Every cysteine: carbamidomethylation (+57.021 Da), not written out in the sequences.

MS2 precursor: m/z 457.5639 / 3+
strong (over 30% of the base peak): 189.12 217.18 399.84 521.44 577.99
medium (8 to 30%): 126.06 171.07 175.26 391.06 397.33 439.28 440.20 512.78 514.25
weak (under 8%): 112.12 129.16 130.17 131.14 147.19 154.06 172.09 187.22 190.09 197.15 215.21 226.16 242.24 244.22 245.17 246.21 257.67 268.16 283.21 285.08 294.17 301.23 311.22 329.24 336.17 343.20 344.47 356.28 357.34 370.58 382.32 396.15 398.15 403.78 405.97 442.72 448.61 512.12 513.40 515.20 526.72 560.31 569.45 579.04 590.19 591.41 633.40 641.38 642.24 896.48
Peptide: SEIQDQRPGNAR
Assignment confidence: near certain, 99%
PTMs: none; Elemental formula: C54H91N21O21; Calculated monoisotopic mass: 1369.6698 Da; Intensity explained: 59%; Bonds covered: 6 of 11; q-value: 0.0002; Taxon: Salmonella phage; Neutral mass: 1369.670 Da
Peak annotations: 175.26 (y1), 246.21 (y2), 514.25 (y5), 399.84 (y7^2+), 521.44 (y9^2+), 577.99 (y10^2+), 217.18 (b2), 189.12 (a2), 391.06 (y7-18^2+ or y7-17^2+), 515.20 (y5 isotope)

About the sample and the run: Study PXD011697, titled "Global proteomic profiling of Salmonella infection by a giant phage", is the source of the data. Sample from Salmonella phage SPN3US. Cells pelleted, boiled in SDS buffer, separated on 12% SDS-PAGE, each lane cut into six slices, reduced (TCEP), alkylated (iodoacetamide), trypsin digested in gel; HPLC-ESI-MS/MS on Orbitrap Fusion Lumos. The sample: material: cells; medium: M9CA medium with glucose. Proteolysis was carried out with trypsin. The measurements were made on Orbitrap Fusion Lumos. Expect fragment mass errors of up to 0.5 m/z.